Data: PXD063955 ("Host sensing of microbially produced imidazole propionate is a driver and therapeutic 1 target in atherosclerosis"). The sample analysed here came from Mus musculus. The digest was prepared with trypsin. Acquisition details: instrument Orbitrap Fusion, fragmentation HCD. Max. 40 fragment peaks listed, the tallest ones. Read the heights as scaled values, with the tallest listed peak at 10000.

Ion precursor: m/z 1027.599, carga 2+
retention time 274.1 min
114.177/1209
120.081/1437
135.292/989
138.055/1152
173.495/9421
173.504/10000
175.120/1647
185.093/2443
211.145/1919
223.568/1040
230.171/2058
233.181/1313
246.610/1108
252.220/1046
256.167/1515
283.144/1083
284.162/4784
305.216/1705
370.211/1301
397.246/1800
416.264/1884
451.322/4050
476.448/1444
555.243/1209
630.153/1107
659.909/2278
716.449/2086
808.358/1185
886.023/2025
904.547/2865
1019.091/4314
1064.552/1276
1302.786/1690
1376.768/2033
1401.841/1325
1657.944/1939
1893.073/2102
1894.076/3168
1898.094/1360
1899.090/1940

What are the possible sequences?
(+42.01)-AAVLQQVLERPELNK(+304.21) (confidence 99%)

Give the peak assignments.
ion	m/z
b3	284.162
parent-NH3 2+	1019.091
y1	451.322
y5	904.547
b2	185.093
b12	1376.768
y12 2+	886.023
y11	1657.944
b4	397.246
cleaved tag	305.216
y8	1302.786
a3	256.167
y9	1401.841
internal LQQ	370.211

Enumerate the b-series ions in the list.
b2, b3, b4 and b12.

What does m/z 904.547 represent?
The signal at m/z 904.547 is annotated y5: the last 5 residues (PELNK), charge 1+.

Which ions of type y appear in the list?
y1, y5, y8, y9, y11 and y12.

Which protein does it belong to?
Nucleoprotein TPR (Tpr, F6ZDS4), residues 76 to 90.